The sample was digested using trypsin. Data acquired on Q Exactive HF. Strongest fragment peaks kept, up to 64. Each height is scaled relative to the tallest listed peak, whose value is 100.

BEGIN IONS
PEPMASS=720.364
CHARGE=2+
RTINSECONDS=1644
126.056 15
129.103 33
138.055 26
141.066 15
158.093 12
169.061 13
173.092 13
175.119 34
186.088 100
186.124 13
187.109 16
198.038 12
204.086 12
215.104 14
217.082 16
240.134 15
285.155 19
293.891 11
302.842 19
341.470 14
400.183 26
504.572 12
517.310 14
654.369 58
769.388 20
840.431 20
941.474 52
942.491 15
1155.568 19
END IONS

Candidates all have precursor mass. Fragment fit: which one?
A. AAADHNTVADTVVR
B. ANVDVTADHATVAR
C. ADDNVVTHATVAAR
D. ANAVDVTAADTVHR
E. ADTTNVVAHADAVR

B. Match counts for b and y ions: 1 for A, 10 for B, 2 for C, 3 for D and 1 for E.

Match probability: 99%
Peak assignments:
mz,ion
175.119,y1+
517.310,y5+
654.369,y6+
769.388,y7+
840.431,y8+
941.474,y9+
1155.568,y11+
186.088,b2+
285.155,b3+
400.183,b4+
169.061,b2-NH3+
158.093,a2+
173.092,internal TA
187.109,internal VD-CO
215.104,internal VD